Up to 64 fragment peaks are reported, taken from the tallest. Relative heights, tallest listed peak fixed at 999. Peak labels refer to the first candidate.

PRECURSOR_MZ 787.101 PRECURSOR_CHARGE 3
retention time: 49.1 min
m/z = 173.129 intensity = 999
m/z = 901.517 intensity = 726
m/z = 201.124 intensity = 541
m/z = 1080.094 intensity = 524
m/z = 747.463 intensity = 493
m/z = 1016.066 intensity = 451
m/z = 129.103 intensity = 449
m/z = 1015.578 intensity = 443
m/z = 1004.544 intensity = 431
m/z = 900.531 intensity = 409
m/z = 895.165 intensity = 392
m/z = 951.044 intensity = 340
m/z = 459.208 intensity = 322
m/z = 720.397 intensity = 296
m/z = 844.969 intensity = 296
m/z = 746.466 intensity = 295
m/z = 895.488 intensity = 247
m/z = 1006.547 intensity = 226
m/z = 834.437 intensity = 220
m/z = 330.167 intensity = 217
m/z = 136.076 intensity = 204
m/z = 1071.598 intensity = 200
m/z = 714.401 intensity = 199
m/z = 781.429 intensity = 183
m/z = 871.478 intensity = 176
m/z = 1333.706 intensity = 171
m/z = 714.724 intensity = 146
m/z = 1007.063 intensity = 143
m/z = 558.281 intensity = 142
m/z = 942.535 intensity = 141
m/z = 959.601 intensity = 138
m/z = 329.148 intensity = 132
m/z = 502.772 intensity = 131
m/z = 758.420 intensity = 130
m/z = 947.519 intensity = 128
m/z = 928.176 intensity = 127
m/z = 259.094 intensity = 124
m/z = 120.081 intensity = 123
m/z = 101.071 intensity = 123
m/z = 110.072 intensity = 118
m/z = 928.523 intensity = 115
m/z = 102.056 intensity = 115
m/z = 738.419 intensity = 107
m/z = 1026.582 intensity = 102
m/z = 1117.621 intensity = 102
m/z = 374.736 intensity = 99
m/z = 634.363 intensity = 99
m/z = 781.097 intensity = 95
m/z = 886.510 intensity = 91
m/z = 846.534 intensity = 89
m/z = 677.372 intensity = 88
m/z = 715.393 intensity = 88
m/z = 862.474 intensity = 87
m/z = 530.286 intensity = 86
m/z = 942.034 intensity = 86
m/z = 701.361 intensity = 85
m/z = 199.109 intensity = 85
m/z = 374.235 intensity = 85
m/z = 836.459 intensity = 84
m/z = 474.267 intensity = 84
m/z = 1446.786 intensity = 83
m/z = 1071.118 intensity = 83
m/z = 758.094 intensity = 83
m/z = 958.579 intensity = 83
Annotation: 834.44 -> y7, 947.52 -> y8, 474.27 -> y8++, 1004.54 -> y9, 502.77 -> y9++, 1117.62 -> y10, 1333.71 -> y12, 1446.79 -> y13, 844.97 -> y15++, 901.52 -> y16++, 951.04 -> y17++, 1015.58 -> y18++, 1080.09 -> y19++, 720.40 -> y19+++, 758.09 -> y20+++, 201.12 -> b2, 330.17 -> b3, 459.21 -> b4, 558.28 -> b5, 1026.58 -> b9, 715.39 -> y13-NH3++, 836.46 -> y15-NH3++, 942.03 -> y17-H2O++, 942.54 -> y17-NH3++, 1006.55 -> y18-H2O++, 1007.06 -> y18-NH3++, 895.49 -> b8-H2O, 173.13 -> a2, 530.29 -> a5, 781.10 -> prec-H2O+++, 781.43 -> prec-NH3+++, 259.09 -> EE internal, 102.06 -> immonium E
Peptide: SLEEVINKLSELGLSLRKSDE (0.99)
Mods: none
Elemental formula: C101H175N27O37
Monoisotopic mass: 2358.2642 Da
Matched intensity: 59%
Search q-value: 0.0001
Order not shown by the fragments: N7-K8, S10-E11, S15-E21

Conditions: The analysed material came from Desulfofundulus sp. TPOSR. Sample conditions: strain: TPOSR (DSM 110707); genome: GCF_011393055.1; material: cells; treatment: lactate (20 mM) as electron donor; time: mid-exponential phase. Proteolytic enzyme: trypsin. How were the spectra acquired? On Orbitrap Exploris 480, using HCD.